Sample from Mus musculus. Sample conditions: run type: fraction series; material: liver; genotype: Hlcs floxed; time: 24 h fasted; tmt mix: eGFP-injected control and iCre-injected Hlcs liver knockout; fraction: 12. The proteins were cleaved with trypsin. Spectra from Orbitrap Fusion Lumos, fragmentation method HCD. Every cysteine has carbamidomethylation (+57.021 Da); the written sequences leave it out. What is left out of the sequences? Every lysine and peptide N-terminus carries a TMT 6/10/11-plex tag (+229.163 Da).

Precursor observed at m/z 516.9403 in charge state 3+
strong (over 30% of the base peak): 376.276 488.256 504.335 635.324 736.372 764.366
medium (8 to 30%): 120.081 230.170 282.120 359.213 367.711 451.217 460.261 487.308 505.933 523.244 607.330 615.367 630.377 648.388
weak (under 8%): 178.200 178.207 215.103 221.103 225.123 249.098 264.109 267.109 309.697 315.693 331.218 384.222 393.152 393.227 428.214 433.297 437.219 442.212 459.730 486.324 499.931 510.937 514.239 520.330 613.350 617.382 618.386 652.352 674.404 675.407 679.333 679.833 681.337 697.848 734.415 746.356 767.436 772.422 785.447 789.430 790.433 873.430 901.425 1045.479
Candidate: none found
Precursor neutral mass: 1547.799 Da